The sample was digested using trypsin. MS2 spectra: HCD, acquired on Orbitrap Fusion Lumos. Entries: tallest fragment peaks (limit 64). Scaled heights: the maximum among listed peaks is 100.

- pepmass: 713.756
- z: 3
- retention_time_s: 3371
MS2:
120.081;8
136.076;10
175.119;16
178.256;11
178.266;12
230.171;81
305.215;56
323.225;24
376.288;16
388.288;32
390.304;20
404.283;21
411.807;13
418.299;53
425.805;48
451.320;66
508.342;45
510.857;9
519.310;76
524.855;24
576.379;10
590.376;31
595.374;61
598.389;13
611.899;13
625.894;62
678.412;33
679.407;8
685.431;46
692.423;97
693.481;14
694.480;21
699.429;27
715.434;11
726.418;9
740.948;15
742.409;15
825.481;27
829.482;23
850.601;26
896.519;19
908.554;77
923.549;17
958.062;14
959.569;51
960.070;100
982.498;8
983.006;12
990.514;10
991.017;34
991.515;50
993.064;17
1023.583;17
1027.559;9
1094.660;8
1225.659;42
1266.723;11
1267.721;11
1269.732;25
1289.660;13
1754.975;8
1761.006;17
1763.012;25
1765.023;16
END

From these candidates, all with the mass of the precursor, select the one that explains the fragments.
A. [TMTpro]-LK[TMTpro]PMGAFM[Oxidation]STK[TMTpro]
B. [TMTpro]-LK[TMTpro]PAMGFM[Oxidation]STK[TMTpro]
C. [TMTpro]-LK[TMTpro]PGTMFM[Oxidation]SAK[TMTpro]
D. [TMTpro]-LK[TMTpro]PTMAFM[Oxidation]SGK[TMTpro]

The peptide is [TMTpro]-LK[TMTpro]PTMAFM[Oxidation]SGK[TMTpro] (D). The b and y ion matches total 5 for A, 6 for B, 6 for C and 12 for D.

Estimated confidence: 0.99
Marked peaks: 120.081 = F immonium; 305.215 = tag ion; 390.304 = a1; 418.299 = b1; 425.805 = b2²⁺; 451.320 = y1; 508.342 = y2; 524.855 = b4²⁺; 590.376 = b5²⁺; 595.374 = y3; 625.894 = b6²⁺; 678.412 = y4-CH4SO; 692.423 = precursor-CH4SO³⁺; 699.429 = b7²⁺; 742.409 = y4; 825.481 = y5-CH4SO; 850.601 = b2; 896.519 = y6-CH4SO; 1027.559 = y7-CH4SO; 1225.659 = y9-CH4SO; 1289.660 = y9